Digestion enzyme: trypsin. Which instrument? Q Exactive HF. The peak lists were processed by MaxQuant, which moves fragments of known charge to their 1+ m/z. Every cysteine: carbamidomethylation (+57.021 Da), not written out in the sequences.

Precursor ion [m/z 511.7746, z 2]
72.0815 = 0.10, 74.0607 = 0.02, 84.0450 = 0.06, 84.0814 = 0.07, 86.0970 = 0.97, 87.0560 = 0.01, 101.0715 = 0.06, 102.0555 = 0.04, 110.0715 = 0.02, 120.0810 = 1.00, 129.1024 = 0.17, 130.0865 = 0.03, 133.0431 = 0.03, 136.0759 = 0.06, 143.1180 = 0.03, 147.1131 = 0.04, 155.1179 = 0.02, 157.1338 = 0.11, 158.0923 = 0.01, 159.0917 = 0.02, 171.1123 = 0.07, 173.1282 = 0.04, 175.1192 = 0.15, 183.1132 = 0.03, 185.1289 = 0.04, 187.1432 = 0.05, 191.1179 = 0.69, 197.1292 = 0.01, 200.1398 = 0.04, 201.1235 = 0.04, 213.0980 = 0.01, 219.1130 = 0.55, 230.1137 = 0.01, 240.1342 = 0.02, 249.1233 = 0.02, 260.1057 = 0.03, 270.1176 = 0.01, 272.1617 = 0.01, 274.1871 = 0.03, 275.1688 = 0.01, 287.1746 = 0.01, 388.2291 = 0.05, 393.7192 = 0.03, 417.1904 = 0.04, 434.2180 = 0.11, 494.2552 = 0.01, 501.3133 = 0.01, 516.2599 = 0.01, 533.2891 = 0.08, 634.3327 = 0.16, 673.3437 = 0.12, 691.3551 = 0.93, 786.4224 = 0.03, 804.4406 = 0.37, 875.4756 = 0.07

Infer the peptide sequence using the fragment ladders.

From precursor m/z 511.7746 and charge 2+, the neutral mass comes to 1021.535 Da.

y ions, from the C-terminus, starting at water plus a proton (19.018):
y1 175.1192: +156.1014 = R
y2 274.1871: +99.0679 = V
y3 434.2180: +160.0309 = C(+57.02)
y4 533.2891: +99.0711 = V
y5 634.3327: +101.0436 = T
y6 691.3551: +57.0224 = G
y7 804.4406: +113.0855 = L/I
y8 875.4756: +71.0350 = A
End of the y ladder to MH+: 147.07 = F

Result: FAIGTVCVR, 1021.538 Da (calculated). Note that the steps do not separate L from I.

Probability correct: 99%
Annotation: 72.0815 immonium V; 74.0607 immonium T; 86.0970 immonium L/I; 120.0810 immonium F; 133.0431 immonium C(cam); 143.1180 int. IG-CO; 157.1338 int. AI-CO; 158.0923 y1-NH3; 171.1123 int. IG; 173.1282 int. TV-CO; 175.1192 y1; 183.1132 int. TV-H2O; 185.1289 int. AI; 191.1179 a2; 201.1235 int. TV; 219.1130 b2; 260.1057 int. VC; 272.1617 int. IGT; 274.1871 y2; 393.7192 y7-H2O^2; 417.1904 y3-NH3; 434.2180 y3; 516.2599 y4-NH3; 533.2891 y4; 634.3327 y5; 673.3437 y6-H2O; 691.3551 y6; 786.4224 y7-H2O; 804.4406 y7; 875.4756 y8